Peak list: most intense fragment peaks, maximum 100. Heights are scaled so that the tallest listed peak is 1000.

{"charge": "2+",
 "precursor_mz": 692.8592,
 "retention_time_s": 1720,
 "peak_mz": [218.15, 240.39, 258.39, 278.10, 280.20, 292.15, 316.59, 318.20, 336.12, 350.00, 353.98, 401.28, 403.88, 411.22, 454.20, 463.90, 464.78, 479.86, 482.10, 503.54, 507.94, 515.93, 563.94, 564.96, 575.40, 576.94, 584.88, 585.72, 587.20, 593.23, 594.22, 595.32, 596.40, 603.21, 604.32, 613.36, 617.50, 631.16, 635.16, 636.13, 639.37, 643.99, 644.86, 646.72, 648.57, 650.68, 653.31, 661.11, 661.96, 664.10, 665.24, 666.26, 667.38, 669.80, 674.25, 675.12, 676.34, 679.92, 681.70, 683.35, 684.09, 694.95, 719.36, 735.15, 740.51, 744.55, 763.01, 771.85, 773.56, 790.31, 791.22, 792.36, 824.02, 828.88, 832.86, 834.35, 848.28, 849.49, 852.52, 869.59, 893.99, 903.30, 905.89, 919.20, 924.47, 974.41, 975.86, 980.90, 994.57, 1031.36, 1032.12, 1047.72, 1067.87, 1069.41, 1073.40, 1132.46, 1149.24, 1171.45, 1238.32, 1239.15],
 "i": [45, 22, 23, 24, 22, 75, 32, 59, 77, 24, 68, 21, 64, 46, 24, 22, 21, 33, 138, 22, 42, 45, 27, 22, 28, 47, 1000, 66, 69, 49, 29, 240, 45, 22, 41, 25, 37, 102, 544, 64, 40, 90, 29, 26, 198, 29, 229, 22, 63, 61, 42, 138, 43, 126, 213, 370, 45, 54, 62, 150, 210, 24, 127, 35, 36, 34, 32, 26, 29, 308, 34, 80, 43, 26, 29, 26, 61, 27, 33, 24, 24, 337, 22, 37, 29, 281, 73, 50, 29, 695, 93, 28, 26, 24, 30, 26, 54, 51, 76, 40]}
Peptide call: DTHGALAS[Formyl]LSSVAK
Confidence: tentative, 60%
Other contenders: DTHGALASLS[Formyl]SVAK - doubtful, 20%; DTHGALASLSS[Formyl]VAK - doubtful, 10%
The site of the modification is ambiguous.
Organism: Trichococcus patagoniensis
Interpreted peaks (top candidate):
218.15 → y2
336.12 → b3-H2O
353.98 → b3
482.10 → b5
584.88 → y12++
587.20 → y6-NH3
595.32 → b6
596.40 → b6 isotope
604.32 → y6
635.16 → y13++
666.26 → b7
667.38 → b7 isotope
684.09 → prec-H2O++
719.36 → y7
790.31 → y8
791.22 → y8 isotope
903.30 → y9
974.41 → y10
1031.36 → y11

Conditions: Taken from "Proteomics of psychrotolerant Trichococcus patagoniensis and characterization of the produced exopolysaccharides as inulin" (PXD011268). Origin (species): Trichococcus patagoniensis. The digesting enzyme was trypsin. Mass spectrometer: LTQ Orbitrap. Fragmentation method: CID. Expect fragment mass errors of up to 0.5 m/z.